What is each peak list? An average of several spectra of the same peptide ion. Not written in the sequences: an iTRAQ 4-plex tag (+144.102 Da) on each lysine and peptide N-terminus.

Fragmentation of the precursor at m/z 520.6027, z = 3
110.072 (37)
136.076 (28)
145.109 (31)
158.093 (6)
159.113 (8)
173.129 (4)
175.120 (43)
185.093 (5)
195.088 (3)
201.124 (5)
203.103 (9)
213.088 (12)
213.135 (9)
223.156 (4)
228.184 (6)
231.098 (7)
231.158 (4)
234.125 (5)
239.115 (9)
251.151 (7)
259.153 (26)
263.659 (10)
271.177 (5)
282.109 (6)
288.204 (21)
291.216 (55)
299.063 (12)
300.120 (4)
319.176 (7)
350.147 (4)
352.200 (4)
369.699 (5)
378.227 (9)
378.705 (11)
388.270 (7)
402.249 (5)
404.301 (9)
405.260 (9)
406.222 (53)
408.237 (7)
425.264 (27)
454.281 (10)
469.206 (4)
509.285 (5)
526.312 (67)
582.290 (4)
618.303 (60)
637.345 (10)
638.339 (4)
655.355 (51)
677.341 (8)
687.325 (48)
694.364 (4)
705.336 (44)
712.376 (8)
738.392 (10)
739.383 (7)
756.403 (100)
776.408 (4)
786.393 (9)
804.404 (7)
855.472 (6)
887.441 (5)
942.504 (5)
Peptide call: NFPDSVTETHLR
Confidence in the match: 99%
Matched intensity: 83%
Stretches of unproven order: P3-D4
Ion assignments: 175.120: y(1), 288.204: y(2), 425.264: y(3), 213.135: y(3)^2, 526.312: y(4), 263.659: y(4)^2, 655.355: y(5), 756.403: y(6), 378.705: y(6)^2, 855.472: y(7), 942.504: y(8), 259.153: b(1), 406.222: b(2), 618.303: b(4), 705.336: b(5), 804.404: b(6), 158.093: y(1)-17, 271.177: y(2)-17, 408.237: y(3)-17, 509.285: y(4)-17, 637.345: y(5)-18, 319.176: y(5)-18^2, 738.392: y(6)-18, 739.383: y(6)-17, 369.699: y(6)-18^2, 687.325: b(5)-18, 786.393: b(6)-18, 887.441: b(7)-18, 231.158: a(1), 378.227: a(2), 677.341: a(5), 776.408: a(6), 173.129: internal VT-28, 185.093: internal PD-28, 201.124: internal VT, 203.103: internal TE-28, 213.088: internal PD, 223.156: internal HL-28, 231.098: internal TE, 239.115: internal TH, 251.151: internal HL, 282.109: internal PDS-18, 300.120: internal PDS, 352.200: internal THL, 469.206: internal TETH, 110.072: imm H, 145.109: tag ion, 638.339: y(5)-18 isotope

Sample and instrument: The sample was obtained from Plasmodium falciparum. Note that fragmentation was by HCD.